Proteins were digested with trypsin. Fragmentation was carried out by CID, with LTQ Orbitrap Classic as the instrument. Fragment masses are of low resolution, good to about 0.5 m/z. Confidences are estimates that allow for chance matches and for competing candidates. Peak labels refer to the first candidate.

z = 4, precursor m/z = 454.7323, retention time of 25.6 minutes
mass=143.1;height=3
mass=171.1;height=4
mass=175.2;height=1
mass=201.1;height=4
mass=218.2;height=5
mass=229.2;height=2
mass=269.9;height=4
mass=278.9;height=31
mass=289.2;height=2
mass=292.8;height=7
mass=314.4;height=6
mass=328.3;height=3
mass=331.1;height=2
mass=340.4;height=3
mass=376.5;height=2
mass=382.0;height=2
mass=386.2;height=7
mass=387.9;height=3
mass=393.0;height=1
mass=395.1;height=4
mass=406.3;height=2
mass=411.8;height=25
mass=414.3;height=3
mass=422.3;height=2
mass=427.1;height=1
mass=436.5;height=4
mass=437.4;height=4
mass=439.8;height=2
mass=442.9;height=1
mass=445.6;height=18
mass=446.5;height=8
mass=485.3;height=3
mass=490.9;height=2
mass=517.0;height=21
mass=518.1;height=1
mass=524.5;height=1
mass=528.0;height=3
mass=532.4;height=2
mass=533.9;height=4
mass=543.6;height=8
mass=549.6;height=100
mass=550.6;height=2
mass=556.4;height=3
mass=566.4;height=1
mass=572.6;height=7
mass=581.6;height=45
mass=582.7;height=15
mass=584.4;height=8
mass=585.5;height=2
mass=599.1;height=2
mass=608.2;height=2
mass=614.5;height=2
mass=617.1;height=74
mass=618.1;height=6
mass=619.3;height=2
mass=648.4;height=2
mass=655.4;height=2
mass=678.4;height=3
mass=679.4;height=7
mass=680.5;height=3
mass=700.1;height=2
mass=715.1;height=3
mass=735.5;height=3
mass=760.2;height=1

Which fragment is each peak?
218.2 y_2, 517.0 y_9(2+), 581.6 y_10(2+), 617.1 y_11(2+), 411.8 y_11(3+), 549.6 y_15(3+), 171.1 b_2, 414.3 b_4, 584.4 b_6, 735.5 b_14(2+), 143.1 a_2, 543.6 y_15-H2O(3+) or y_15-NH3(3+), 585.5 b_6 iso1

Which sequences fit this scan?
{"AVKDGLAEDEQKNAEAK": "99%"}

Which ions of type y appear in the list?
y2, y9, y10, y11 and y15.

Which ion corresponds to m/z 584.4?
The ion at m/z 584.4 is b_6, corresponding to the first 6 residues (AVKDGL), charge 1+.